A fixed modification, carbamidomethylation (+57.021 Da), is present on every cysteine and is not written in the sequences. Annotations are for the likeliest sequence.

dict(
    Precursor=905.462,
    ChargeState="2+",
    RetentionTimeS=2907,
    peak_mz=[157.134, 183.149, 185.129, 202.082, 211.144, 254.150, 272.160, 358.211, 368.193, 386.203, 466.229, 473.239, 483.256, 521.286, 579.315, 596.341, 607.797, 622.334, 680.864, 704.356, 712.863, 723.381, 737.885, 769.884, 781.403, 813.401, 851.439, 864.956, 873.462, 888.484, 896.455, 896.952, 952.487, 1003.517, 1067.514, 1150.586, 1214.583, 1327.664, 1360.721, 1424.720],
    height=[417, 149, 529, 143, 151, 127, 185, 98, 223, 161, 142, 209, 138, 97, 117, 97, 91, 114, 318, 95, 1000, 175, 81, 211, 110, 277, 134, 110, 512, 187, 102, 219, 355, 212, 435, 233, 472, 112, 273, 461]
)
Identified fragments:
ion	m/z
y_4	521.286
y_5 +T	622.334
y_6 +T	723.381
y_7 +Q	851.439
y_8 +T	952.487
y_9 +D	1067.514
y_10 +F	1214.583
y_10(2+)	607.797
y_11 +L	1327.664
y_12 +P	1424.720
y_12(2+)	712.863
y_13(2+) +N	769.884
y_14(2+) +S	813.401
b_2 +AL	185.129
b_3 +S	272.160
b_4 +N	386.203
b_5 +P	483.256
b_6 +L	596.341
y_8-64	888.484
y_9-64	1003.517
y_10-64	1150.586
y_12-64	1360.721
y_12-64(2+)	680.864
y_12-17(2+)	704.356
y_13-64(2+)	737.885
y_14-64(2+)	781.403
b_3-18	254.150
b_4-18	368.193
b_5-17	466.229
b_6-17	579.315
a_2	157.134
a_4	358.211
precursor-64(2+)	873.462
precursor-18(2+)	896.455
precursor-17(2+)	896.952
int PL-28	183.149
int SN	202.082
int PL	211.144
int PLFD	473.239
Best match: ALSNPLFDTQTTAM(ox)RK (confidence 0.99)
Elemental formula: C77H128N22O26S
Calculated mass: 1808.9091 Da
Cleavages seen: 11 of 15
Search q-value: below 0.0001
From protein: Superoxide dismutase (Esi_0056_0049, D8LPY1)
Position in protein: 261-276
Order taken from the database: A1-L2, A13-K16

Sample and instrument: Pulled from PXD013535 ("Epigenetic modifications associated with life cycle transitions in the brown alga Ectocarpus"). The sample analysed here came from Ectocarpus siliculosus. Sample details: strain: Ec32; material: histones from isolated nuclei; extract: acid-extracted histones, SDS-PAGE gel band, protease digest. Protease for the digest: trypsin. Mass spectrometer: Q Exactive HF-X. Fragmentation method: HCD.